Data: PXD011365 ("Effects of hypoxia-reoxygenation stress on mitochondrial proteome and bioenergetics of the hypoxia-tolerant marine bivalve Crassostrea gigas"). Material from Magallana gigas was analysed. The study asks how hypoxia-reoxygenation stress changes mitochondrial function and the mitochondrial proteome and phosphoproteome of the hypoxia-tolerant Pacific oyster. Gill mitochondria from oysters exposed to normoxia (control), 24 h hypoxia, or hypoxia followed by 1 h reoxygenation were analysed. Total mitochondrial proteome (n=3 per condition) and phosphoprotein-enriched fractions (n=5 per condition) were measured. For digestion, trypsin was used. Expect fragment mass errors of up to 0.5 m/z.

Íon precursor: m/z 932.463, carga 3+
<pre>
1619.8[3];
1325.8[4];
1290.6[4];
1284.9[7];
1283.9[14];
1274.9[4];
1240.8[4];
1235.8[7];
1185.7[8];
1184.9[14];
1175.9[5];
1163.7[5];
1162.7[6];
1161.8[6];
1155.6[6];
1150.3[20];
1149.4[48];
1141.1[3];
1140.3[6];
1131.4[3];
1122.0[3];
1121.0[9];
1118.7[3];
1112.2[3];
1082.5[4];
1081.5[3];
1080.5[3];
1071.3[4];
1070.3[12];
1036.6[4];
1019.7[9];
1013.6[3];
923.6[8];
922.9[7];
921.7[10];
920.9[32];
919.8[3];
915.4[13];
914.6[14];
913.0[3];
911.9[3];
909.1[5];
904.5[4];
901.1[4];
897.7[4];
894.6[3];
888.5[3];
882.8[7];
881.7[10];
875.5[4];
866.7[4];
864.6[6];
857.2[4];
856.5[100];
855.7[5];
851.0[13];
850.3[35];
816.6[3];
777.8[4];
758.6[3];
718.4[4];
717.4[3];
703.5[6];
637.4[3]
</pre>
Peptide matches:
1. DNPTAGTTYLNFIDSPNTDAVKEALK, 90%
Modifications: none | Intensity explained: 45% | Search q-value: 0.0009 | Protein match: FAD-binding FR-type domain-containing protein (A0A8W8JC22) | Residues: 148-173 | Residues whose order the peaks leave open: D1-N2, P3-T4, T8-L10, N11-D19, A20-K26
Annotated peaks: y24^3 or y8-17 (856.5), y21^2 (1149.4), y24-18^3 (850.3), y24^2 (1283.9), y22^2 (1184.9), y19^2 (1070.3), y16^2 (881.7), y20^2 (1121.0), y18^2 or b19^2 (1019.7), y7 (758.6)